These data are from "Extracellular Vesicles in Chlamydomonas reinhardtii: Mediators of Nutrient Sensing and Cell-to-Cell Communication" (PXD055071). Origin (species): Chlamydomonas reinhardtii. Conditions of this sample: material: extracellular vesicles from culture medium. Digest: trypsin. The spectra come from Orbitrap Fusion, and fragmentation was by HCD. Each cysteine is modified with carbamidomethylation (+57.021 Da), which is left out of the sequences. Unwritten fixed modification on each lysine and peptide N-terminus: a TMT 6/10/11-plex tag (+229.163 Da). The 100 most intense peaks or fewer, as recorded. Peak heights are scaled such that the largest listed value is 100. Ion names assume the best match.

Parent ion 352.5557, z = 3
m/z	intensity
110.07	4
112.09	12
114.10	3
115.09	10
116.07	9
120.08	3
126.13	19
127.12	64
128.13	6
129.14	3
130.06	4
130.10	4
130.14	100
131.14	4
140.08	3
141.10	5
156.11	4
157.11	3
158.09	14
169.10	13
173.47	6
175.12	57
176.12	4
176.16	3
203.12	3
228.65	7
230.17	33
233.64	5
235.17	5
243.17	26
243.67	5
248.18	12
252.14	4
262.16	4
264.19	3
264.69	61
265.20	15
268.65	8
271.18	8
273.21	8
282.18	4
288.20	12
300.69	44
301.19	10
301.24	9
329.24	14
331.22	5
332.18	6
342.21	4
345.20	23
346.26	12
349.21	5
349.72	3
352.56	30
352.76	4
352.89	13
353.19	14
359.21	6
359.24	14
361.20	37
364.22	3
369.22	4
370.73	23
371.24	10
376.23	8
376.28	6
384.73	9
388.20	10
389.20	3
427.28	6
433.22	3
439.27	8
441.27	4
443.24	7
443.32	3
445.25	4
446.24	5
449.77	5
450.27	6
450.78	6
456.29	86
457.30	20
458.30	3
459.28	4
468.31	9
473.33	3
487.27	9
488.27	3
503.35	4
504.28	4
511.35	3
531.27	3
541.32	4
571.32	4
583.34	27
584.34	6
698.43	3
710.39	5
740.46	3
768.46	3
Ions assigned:
- y1 +R, 175.12
- y2 +L, 288.20
- y3 +A, 359.24
- y4 +P, 456.29
- y4(2+), 228.65
- y5 +D, 571.32
- y6(2+) +R, 364.22
- b1 +V, 329.24
- b2(2+) +R, 243.17
- b3(2+) +D, 300.69
- b4(2+) +P, 349.21
- b5 +A, 768.46
- b5(2+), 384.73
- y1-H2O, 157.11
- y1-NH3, 158.09
- y2-NH3, 271.18
- y3-NH3, 342.21
- y4-NH3, 439.27
- y6-NH3, 710.39
- b2-NH3, 468.31
- b3-NH3, 583.34
- a1, 301.24
- a5, 740.46
- precursor(3+), 352.56
- internal-PA-CO, 141.10
- internal-PA, 169.10
- internal-PAL, 282.18
- imm(R-NH3), 112.09
- cleaved tag, 230.17
- reporter ion, 126.13
- reporter ion, 127.12
- reporter ion, 128.13
- reporter ion, 129.14
- reporter ion, 130.14
- reporter ion, 131.14
- y1+i, 176.12
- b2(2+)+i, 243.67
- b3(2+)+i, 301.19
- b4(2+)+i, 349.72
- precursor(3+)+i, 352.89
- y4+i, 457.30
- y4+2i, 458.30
- b3-NH3+i, 584.34
Putative peptide: VRDPALR
Chance of being right: 99%
Modified residues: only the fixed ones | Molecular formula: C43[13C]4H83N14[15N]O12 | Calculated monoisotopic mass: 1054.6450 Da | Precursor error: +0.2 ppm | Explained intensity: 62% | Neutral mass: 1054.645 Da